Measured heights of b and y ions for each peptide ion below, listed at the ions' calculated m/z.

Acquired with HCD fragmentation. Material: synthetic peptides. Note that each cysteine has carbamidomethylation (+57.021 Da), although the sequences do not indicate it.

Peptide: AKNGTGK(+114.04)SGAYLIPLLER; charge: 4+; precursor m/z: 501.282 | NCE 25
175.12:2 <y_1>
200.14:3 <b_2>
304.16:1 <y_2>
314.19:58 <y_5 2+>
370.74:2 <y_6 2+>
417.25:11 <y_3>
472.25:1 <b_5>
493.75:2 <b_10 2+>
529.27:1 <b_6>
530.33:9 <y_4>
575.29:26 <b_11 2+>
627.38:100 <y_5>
631.83:72 <b_12 2+>
688.37:11 <b_13 2+>
740.47:2 <y_6>
771.41:3 <b_7>
858.44:1 <b_8>
986.50:2 <b_10>
1149.56:2 <b_11>
1262.65:1 <b_12>

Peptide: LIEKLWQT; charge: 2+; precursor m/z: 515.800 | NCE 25
120.07:19 <y_1>
227.18:46 <b_2>
248.12:8 <y_2>
356.22:4 <b_3>
392.24:2 <b_6 2+>
434.20:5 <y_3>
456.27:15 <b_7 2+>
459.26:4 <y_7 2+>
484.31:4 <b_4>
547.29:2 <y_4>
597.40:9 <b_5>
675.38:11 <y_5>
783.48:15 <b_6>
804.43:100 <y_6>
911.53:13 <b_7>
917.51:14 <y_7>

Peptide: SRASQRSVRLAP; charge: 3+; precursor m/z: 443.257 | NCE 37
116.07:100 <y_1>
187.11:16 <y_2>
244.14:8 <b_2>
315.18:4 <b_3>
343.69:11 <b_6 2+>
402.21:10 <b_4>
436.74:7 <b_8 2+>
507.30:14 <y_9 2+>
530.27:6 <b_5>
542.81:46 <y_10 2+>
555.36:6 <y_5>
642.39:19 <y_6>

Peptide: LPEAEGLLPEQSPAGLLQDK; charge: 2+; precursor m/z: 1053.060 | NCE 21
147.11:3 <y_1>
211.14:2 <b_2>
262.14:5 <y_2>
340.19:3 <b_3>
390.20:8 <y_3>
411.22:5 <b_4>
503.28:10 <y_4>
540.27:14 <b_5>
597.29:9 <b_6>
616.37:1 <y_5>
673.39:5 <y_6>
710.37:43 <b_7>
823.46:100 <b_8>
841.48:13 <y_8>
883.47:3 <y_17 2+>
920.51:1 <b_9>
928.51:9 <y_9>
947.99:2 <y_18 2+>
996.52:6 <y_19 2+>
1049.55:3 <b_10>
1056.57:3 <y_10>
1177.61:4 <b_11>
1185.61:1 <y_11>
1264.64:7 <b_12>
1282.66:92 <y_12>
1395.75:16 <y_13>
1432.73:1 <b_14>
1508.83:2 <y_14>
1565.85:6 <y_15>
1602.84:2 <b_16>
1694.90:1 <y_16>
1715.92:2 <b_17>

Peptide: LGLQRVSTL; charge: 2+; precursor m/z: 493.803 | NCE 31
132.10:16 <y_1>
171.11:14 <b_2>
233.15:20 <y_2>
284.20:2 <b_3>
284.68:2 <b_5 2+>
320.18:2 <y_3>
334.22:1 <b_6 2+>
377.73:2 <b_7 2+>
408.75:3 <y_7 2+>
412.26:1 <b_4>
419.25:4 <y_4>
568.36:15 <b_5>
575.35:17 <y_5>
667.42:10 <b_6>
703.41:49 <y_6>
754.46:18 <b_7>
816.49:28 <y_7>
855.50:15 <b_8>
873.52:100 <y_8>

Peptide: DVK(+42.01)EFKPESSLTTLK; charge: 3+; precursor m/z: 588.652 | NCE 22
215.10:12 <b_2>
385.21:11 <b_3>
395.21:3 <b_6 2+>
488.27:11 <y_9 2+>
508.26:1 <b_8 2+>
514.25:4 <b_4>
552.32:6 <y_10 2+>
625.85:14 <y_11 2+>
661.32:4 <b_5>
662.41:2 <y_6>
690.37:40 <y_12 2+>
749.44:3 <y_7>
775.43:100 <y_13 2+>
789.41:1 <b_6>
975.54:8 <y_9>

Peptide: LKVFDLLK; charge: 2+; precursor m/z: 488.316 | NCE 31
147.11:23 <y_1>
242.19:22 <b_2>
260.20:11 <y_2>
318.19:2 <y_5 2+>
341.25:9 <b_3>
373.28:10 <y_3>
431.77:35 <y_7 2+>
603.35:4 <b_5>
635.38:27 <y_5>
716.43:10 <b_6>
734.44:100 <y_6>
862.54:15 <y_7>

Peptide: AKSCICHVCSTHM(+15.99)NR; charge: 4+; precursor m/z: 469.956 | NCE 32
175.12:19 <y_1>
200.14:35 <b_2>
287.13:17 <y_4 2+>
287.17:7 <b_3>
289.16:19 <y_2>
337.66:4 <y_5 2+>
381.17:3 <y_6 2+>
386.50:10 <y_9 3+>
429.19:33 <b_7 2+>
436.20:65 <y_3>
439.85:11 <y_10 3+>
447.20:8 <b_4>
461.19:36 <y_7 2+>
477.54:11 <y_11 3+>
478.73:27 <b_8 2+>
481.21:4 <b_12 3+>
510.72:24 <y_8 2+>
530.22:4 <b_13 3+>
530.88:24 <y_12 3+>
559.90:100 <y_13 3+>
573.26:25 <y_4>
579.25:53 <y_9 2+>
602.59:10 <y_14 3+>
659.27:72 <y_10 2+>
674.30:8 <y_5>
715.81:55 <y_11 2+>
720.32:8 <b_6>
761.34:18 <y_6>
795.82:6 <y_12 2+>
839.34:6 <y_13 2+>
857.38:31 <b_7>
921.37:25 <y_7>
956.44:13 <b_8>
1020.43:11 <y_8>

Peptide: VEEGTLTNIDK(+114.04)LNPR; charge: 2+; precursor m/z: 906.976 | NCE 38
175.12:15 <y_1>
229.12:39 <b_2>
272.17:47 <y_2>
358.16:8 <b_3>
386.21:26 <y_3>
499.30:21 <y_4>
516.23:5 <b_5>
741.44:77 <y_5>
856.46:60 <y_6>
969.55:31 <y_7>
1083.59:60 <y_8>
1184.64:100 <y_9>
1297.72:37 <y_10>
1398.77:9 <y_11>
1455.79:17 <y_12>
1584.83:7 <y_13>

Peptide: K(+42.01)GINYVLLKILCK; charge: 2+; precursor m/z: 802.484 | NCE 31
147.11:22 <y_1>
228.13:100 <b_2>
307.14:82 <y_2>
341.22:92 <b_3>
420.23:66 <y_3>
455.26:32 <b_4>
533.31:42 <y_4>
575.36:6 <y_9 2+>
592.87:8 <b_10 2+>
618.32:38 <b_5>
661.41:46 <y_5>
688.92:8 <y_11 2+>
774.49:45 <y_6>
830.48:16 <b_7>
887.57:83 <y_7>
943.56:15 <b_8>
986.64:83 <y_8>
1149.71:59 <y_9>
1184.74:25 <b_10>
1263.75:78 <y_10>
1297.82:16 <b_11>
1376.83:8 <y_11>
1433.85:15 <y_12>